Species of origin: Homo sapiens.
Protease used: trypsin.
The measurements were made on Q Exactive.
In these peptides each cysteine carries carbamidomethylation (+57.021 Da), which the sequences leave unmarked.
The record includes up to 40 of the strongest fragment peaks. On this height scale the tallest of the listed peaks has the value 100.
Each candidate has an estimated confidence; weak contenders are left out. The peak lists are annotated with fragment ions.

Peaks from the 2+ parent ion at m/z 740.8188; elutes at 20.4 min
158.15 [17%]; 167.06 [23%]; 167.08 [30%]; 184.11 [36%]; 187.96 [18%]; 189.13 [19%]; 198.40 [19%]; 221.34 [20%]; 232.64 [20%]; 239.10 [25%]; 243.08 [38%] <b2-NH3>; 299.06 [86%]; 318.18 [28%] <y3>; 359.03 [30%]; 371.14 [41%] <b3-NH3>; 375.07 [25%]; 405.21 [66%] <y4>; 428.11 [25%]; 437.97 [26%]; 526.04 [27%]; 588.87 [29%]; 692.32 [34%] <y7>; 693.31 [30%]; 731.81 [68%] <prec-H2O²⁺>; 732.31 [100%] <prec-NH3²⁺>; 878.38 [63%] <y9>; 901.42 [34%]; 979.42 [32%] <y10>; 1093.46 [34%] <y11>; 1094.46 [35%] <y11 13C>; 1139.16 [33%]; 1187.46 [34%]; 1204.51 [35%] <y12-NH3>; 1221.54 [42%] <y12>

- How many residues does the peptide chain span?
  Residues: 14.

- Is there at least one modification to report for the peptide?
  Negative.

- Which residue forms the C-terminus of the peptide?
  Lysine, K.

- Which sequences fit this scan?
  QMQNTGESEASGNK, firm, 99%